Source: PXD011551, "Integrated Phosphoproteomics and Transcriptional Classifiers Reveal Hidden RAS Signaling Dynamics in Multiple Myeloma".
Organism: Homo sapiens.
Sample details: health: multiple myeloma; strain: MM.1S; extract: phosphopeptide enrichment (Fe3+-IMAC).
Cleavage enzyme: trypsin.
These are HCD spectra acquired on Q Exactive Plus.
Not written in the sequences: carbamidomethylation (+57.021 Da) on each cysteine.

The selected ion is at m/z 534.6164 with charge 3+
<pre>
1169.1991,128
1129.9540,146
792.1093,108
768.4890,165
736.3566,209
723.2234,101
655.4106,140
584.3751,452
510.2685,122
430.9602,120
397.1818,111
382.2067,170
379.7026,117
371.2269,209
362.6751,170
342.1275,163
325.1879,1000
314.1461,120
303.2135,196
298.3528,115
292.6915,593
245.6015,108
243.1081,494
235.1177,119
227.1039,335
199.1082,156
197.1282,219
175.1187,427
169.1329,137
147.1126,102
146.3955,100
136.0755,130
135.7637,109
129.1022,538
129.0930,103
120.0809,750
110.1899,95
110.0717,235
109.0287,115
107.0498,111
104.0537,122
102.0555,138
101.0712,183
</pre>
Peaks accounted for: y1 +K 147.1126; y5 584.3751; y5++ 292.6915; y6 +A 655.4106; y7 +L 768.4890; b3 +AGN 243.1081; b4 +A 314.1461; y1-H2O 129.1022; y3-NH3 371.2269; b6-H3PO4 510.2685; b8-H3PO4 736.3566; a2 101.0712; PVQ internal 325.1879; Imm-E 102.0555
Potential peptides: {"AGNALT[Phospho]PELAPVQIK": "99%"}
Elemental formula: C68H117N18O24P | Calculated mass: 1600.8226 Da | Matched intensity: 47% | Backbone bonds with an ion: 6 of 14 | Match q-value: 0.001 | Protein match: TCF3 fusion partner (TFPT, P0C1Z6) | Position in protein: 202-216 | Stretches of unproven order: A1-N3, L5-E8, P11-I14